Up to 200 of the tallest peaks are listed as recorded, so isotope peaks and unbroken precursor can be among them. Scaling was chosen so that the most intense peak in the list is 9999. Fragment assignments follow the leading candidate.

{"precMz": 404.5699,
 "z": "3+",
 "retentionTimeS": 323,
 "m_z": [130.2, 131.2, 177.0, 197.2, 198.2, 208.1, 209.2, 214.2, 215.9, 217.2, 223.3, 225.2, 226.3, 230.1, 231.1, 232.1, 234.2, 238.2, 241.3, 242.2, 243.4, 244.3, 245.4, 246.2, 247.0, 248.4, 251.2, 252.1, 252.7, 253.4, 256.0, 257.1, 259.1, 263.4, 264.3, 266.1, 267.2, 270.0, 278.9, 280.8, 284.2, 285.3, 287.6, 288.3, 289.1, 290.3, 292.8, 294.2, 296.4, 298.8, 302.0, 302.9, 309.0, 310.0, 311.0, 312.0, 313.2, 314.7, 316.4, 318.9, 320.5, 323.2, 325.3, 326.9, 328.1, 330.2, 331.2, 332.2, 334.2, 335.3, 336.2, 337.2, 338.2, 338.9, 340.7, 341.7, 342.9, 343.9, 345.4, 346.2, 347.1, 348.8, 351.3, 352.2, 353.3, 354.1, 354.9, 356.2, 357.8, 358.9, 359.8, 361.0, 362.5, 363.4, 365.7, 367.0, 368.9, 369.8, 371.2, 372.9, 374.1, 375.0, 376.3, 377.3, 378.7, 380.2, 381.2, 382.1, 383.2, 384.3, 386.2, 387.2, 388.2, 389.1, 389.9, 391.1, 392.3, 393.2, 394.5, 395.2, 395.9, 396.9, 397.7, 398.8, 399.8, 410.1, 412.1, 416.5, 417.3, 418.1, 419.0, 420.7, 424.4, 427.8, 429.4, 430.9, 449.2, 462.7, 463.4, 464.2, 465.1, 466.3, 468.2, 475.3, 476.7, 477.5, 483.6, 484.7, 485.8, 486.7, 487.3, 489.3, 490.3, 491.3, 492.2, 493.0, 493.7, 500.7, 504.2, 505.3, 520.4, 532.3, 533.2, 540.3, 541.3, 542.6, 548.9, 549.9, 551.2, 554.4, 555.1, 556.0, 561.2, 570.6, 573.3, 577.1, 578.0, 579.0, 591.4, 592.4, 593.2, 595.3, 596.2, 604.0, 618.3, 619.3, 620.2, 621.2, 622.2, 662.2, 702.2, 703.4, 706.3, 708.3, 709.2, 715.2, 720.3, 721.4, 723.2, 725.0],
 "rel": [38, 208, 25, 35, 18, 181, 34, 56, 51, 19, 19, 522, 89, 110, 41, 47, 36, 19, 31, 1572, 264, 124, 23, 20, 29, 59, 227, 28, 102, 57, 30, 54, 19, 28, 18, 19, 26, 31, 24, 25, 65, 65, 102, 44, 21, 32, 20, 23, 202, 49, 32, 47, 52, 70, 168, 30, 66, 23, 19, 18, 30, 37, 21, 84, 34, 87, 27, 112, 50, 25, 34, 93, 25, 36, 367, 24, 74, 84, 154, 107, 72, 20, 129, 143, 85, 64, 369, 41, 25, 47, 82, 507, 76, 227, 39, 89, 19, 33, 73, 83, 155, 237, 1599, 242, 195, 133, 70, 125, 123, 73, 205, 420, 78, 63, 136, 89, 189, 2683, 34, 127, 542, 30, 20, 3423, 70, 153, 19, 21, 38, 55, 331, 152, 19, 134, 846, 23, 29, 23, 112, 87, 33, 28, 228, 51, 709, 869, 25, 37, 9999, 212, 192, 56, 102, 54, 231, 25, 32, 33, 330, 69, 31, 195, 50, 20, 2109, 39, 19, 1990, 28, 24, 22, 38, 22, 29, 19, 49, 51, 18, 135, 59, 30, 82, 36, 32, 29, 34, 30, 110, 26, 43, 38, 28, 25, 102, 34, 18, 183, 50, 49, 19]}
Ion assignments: 376.3 y1 +K(tmt) | 504.2 y2 +Q | 296.4 y3²⁺ +S | 429.4 y5²⁺ +HE | 485.8 y6²⁺ +L | 549.9 y7²⁺ +Q | 242.2 b2 +LQ | 492.2 b4 +LH | 419.0 b7²⁺ +ESQ | 225.2 b2-NH3 | 398.8 precursor-H2O³⁺ | 377.3 y1+i | 505.3 y2+i
Match: LQLHESQK(tmt)
ID confidence: near certain, 99%
Chemical formula: C50[13C]4H91N14[15N]O16 | Error: +0.5 ppm | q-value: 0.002 | Protein: Src substrate cortactin (CTTN, Q14247) | Residues: 256-263 | Observed mass: 1210.688 Da | Residues whose order the peaks leave open: none

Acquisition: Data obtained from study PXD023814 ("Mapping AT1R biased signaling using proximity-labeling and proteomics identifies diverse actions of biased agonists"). Sample from Homo sapiens. Experimental condition: material: cells (streptavidin-enriched proximity-labeled proteins); genotype: doxycycline-inducible AT1R-APEX overexpression; extract: biotin-streptavidin enrichment; method: TMT multiplexed labeling, Orbitrap. Enzyme used for proteolysis: trypsin. Fragmentation | CID. Expect fragment mass errors of up to 0.5 m/z.